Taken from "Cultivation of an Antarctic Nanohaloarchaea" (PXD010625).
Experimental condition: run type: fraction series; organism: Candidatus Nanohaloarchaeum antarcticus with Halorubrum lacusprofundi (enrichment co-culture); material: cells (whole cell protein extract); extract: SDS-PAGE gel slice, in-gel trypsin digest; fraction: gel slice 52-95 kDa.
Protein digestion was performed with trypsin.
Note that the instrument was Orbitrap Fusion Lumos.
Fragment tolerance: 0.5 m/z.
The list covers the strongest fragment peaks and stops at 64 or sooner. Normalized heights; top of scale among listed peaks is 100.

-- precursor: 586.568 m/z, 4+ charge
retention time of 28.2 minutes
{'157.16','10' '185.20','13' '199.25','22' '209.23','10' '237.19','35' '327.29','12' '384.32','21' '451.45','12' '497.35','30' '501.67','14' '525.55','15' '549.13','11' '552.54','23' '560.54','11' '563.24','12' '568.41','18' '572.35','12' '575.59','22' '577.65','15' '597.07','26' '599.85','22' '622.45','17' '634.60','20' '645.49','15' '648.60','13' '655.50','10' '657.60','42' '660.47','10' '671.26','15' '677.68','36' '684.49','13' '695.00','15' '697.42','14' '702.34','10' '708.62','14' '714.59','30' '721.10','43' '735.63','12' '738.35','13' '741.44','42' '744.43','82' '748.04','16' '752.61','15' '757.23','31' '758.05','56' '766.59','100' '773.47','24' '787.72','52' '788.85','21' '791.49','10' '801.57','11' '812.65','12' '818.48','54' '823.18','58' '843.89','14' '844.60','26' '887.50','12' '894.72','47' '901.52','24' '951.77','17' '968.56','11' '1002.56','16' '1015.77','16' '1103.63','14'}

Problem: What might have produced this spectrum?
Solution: IAEELTLGKEGVTTGAQNDIKR (0.99)

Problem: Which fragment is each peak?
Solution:
- a2 or y1-H2O, 157.16
- b2, 185.20
- y8++, 451.45
- y15+++, 525.55
- y10++, 552.54
- y17+++, 597.07
- y18+++, 634.60
- y5, 645.49
- b6, 657.60
- y19+++, 677.68
- y13++, 695.00
- b15-H2O++, 741.44
- y21+++, 744.43
- y6, 773.47
- y15++, 787.72
- y16++, 843.89
- y7, 844.60
- y17++, 894.72
- y8, 901.52
- y9, 1002.56
- y19++, 1015.77
- y10, 1103.63

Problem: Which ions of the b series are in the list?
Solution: b2 and b6.